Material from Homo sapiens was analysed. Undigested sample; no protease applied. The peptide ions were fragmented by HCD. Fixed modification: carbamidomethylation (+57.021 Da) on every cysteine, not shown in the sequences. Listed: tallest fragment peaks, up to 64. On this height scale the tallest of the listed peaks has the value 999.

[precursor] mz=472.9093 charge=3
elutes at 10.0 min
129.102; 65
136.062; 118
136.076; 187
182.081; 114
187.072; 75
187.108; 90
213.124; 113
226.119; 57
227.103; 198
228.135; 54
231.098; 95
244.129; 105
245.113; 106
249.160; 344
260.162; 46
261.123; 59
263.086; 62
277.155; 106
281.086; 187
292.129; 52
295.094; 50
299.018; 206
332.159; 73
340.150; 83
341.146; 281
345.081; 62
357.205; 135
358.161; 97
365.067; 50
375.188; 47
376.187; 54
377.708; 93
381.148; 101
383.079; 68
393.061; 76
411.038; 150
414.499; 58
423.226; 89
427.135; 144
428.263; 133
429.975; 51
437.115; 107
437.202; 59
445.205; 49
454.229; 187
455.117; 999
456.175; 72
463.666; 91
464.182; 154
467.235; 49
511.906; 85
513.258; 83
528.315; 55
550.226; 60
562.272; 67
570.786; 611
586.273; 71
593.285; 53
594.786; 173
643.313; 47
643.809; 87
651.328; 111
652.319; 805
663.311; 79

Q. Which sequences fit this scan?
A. IYDRDPEGKVQP
Probability correct: 0.99
Other contenders: n/a

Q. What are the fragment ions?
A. immonium Y (136.076), y2-18 (226.119), y2-17 (227.103), y2 (244.129), a2 (249.160), b2 (277.155), b5^2+ (332.159), y7^2+ (377.708), b7^2+ (445.205), prec-17^3+ (467.235), y5 (528.315), int(YDRD) (550.226), y10-17^2+ (562.272), y10^2+ (570.786), y11-18^2+ (643.313), y11-17^2+ (643.809), b11^2+ (651.328), y11^2+ (652.319), b5 (663.311)

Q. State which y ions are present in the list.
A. y2, y5, y7, y10 and y11.